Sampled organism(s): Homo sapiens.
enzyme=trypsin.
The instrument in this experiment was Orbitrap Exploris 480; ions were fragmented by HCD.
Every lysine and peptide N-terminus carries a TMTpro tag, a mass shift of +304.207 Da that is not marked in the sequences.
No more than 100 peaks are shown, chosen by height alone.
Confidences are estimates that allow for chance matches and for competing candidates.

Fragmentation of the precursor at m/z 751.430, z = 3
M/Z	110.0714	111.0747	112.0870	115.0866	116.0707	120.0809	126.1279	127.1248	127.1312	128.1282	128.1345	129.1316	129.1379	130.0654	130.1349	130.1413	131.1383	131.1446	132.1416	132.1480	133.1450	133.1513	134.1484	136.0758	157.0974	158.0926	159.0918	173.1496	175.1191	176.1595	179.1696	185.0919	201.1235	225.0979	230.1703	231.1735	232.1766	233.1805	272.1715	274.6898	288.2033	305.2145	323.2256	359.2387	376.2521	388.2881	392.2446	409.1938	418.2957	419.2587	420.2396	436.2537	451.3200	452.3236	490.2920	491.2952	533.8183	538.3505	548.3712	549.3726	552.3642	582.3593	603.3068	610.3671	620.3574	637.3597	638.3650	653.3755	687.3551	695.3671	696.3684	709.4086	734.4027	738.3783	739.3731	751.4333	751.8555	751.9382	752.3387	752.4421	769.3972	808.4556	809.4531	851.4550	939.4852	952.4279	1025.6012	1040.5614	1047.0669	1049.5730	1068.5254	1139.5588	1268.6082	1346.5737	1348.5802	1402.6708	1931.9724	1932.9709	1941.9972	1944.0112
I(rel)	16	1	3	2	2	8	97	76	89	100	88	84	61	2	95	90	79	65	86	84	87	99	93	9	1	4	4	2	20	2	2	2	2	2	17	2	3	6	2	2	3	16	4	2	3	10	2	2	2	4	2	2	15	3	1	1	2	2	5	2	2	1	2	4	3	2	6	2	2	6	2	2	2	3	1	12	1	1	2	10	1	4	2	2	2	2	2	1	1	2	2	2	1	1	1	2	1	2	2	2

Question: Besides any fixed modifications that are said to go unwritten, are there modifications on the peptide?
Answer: No modification to report.

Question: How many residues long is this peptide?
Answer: 11 residues.

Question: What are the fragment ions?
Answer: 451.3200 y1 +K, 552.3642 y2 +T, 419.2587 b1 +N, 695.3671 b3 +FE, 808.4556 b4 +L, 939.4852 b5 +M, 1068.5254 b6 +E, 1139.5588 b7 +A, 1268.6082 b8 +E, 120.0809 F immonium, 305.2145 intact tag, 126.1279 tag reporter, 127.1248 tag reporter, 127.1312 tag reporter, 128.1282 tag reporter, 128.1345 tag reporter, 129.1316 tag reporter, 129.1379 tag reporter, 130.1349 tag reporter, 130.1413 tag reporter, 131.1383 tag reporter, 131.1446 tag reporter, 132.1416 tag reporter, 132.1480 tag reporter, 133.1450 tag reporter, 133.1513 tag reporter, 134.1484 tag reporter, 452.3236 y1 M+1, 696.3684 b3 M+1, 809.4531 b4 M+1

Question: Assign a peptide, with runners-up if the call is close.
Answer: NFELMEAEKTK
Confidence: 99%

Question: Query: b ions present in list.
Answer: b1, b3, b4, b5, b6, b7 and b8.